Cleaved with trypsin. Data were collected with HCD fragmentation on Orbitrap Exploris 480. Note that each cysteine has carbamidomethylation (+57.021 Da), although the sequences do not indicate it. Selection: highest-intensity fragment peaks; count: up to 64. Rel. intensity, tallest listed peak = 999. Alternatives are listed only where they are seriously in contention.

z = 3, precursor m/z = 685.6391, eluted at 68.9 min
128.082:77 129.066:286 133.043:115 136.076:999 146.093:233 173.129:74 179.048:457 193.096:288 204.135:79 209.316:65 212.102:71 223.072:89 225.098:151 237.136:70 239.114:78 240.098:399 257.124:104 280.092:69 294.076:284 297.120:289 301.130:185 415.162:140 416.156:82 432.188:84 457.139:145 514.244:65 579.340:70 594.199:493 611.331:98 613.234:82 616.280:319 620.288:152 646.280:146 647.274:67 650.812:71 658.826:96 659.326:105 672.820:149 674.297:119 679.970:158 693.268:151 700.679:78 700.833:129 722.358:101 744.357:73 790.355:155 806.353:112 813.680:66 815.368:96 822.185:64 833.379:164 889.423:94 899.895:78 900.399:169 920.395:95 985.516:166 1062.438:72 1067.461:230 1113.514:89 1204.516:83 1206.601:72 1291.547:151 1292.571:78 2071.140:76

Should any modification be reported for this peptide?
No.

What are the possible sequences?
QQGYSTVSHFNIVHYDC, probability 99%

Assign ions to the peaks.
133.043 (imm. C(cam)) | 136.076 (imm. Y) | 179.048 (y1) | 225.098 (int(SH)) | 237.136 (int(VH)) | 239.114 (b2-H2O) | 240.098 (b2-NH3) | 257.124 (b2) | 294.076 (y2) | 297.120 (b3-NH3) | 301.130 (int(HY)) | 416.156 (int(HYD)) | 457.139 (y3) | 594.199 (y4) | 616.280 (b11-H2O(2+)) | 646.280 (y10(2+)) | 647.274 (b6-H2O) | 672.820 (b12-H2O(2+)) | 679.970 (prec-NH3(3+)) | 693.268 (y5) | 722.358 (b13-H2O(2+)) | 806.353 (y6) | 833.379 (b8-H2O) | 899.895 (y15(2+)) | 920.395 (y7) | 1067.461 (y8) | 1204.516 (y9) | 1291.547 (y10)

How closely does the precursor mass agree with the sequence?
Calculated m/z 685.6390 implies an error of +0.1 ppm.